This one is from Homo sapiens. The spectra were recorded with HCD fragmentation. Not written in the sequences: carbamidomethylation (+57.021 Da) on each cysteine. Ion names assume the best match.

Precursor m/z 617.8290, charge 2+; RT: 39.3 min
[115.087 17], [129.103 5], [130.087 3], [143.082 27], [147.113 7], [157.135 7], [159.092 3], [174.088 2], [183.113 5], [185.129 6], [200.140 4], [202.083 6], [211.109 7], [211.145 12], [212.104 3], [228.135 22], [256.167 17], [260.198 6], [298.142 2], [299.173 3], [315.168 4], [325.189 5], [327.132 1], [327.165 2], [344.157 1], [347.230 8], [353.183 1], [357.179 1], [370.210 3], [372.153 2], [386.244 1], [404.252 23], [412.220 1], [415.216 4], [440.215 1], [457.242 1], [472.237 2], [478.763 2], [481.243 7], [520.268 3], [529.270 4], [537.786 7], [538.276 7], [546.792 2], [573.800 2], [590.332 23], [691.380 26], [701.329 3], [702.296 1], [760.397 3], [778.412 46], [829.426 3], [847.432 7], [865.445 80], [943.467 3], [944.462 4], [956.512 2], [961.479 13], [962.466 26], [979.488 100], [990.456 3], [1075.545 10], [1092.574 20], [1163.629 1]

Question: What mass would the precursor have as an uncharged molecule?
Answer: 1233.643 Da, from (m/z − 1.00728) × 2.

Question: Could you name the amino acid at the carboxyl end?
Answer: K (lysine).

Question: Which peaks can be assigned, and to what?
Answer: 147.113 y1, 260.198 y2, 347.230 y3, 404.252 y4, 590.332 y5, 691.380 y6, 778.412 y7, 865.445 y8, 979.488 y9, 1092.574 y10, 546.792 y10^2, 143.082 b2, 256.167 b3, 370.210 b4, 457.242 b5, 129.103 y1-18, 130.087 y1-17, 386.244 y4-18, 760.397 y7-18, 847.432 y8-18, 961.479 y9-18, 962.466 y9-17, 481.243 y9-18^2, 1075.545 y10-17, 537.786 y10-18^2, 538.276 y10-17^2, 573.800 y11-17^2, 353.183 b4-17, 440.215 b5-17, 115.087 a2, 157.135 int AL-28, 174.088 int NS-28, 185.129 int AL, 200.140 int LN-28, 202.083 int NS, 228.135 int LN, 299.173 int ALN, 315.168 int LNS, 159.092 W immonium

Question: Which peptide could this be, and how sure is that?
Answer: AALNSSTWGSLK
Confidence: 0.99
Alternatives: none found

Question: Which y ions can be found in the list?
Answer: y1, y2, y3, y4, y5, y6, y7, y8, y9 and y10.

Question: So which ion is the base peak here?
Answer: Peak at m/z 979.488, assigned y9: the last 9 residues (NSSTWGSLK), charge 1+.

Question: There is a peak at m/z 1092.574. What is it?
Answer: The ion at m/z 1092.574 is y10, corresponding to the last 10 residues (LNSSTWGSLK), charge 1+.

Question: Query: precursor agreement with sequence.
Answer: The error is +6.6 ppm, given a calculated m/z of 617.8250.